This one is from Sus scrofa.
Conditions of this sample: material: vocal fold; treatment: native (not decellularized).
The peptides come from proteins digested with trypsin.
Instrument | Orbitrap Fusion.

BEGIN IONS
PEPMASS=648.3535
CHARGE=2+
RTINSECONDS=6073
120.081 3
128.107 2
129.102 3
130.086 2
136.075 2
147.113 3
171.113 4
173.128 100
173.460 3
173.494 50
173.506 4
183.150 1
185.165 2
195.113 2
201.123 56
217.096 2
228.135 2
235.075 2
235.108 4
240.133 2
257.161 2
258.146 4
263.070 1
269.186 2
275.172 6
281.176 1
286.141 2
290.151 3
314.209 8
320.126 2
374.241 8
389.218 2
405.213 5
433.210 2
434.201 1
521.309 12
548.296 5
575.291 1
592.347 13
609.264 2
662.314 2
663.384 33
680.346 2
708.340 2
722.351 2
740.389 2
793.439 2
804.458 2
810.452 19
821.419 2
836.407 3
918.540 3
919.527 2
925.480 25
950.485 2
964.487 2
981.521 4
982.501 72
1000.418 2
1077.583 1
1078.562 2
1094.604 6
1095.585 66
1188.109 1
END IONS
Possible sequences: {"TVLGN[Deamidated]FAAFVQK": "very high"}
Elemental formula: C61H94N14O17
Backbone bonds with an ion: 10 of 11
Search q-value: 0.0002
Observed mass: 1294.692 Da
Residues the ladder does not order: T1-V2
Fragment assignments: imm. F (120.081), y1-H2O+ (129.102), y1-NH3+ (130.086), y1+ (147.113), int LG (171.113), a2+ (173.128), b2+ (201.123), int VQ (228.135), y2-H2O+ (257.161), y2-NH3+ (258.146), y2+ (275.172), int LGN[Deamidated] (286.141), int FAA (290.151), b3+ (314.209), int GN[Deamidated]F (320.126), y3+ (374.241), int AAFV (389.218), int LGN[Deamidated]F (433.210), y4+ (521.309), y10++ (548.296), y5+ (592.347), y6+ (663.384), y7+ (810.452), y8+ (925.480), y9+ (982.501), y10-NH3+ (1078.562), y10+ (1095.585)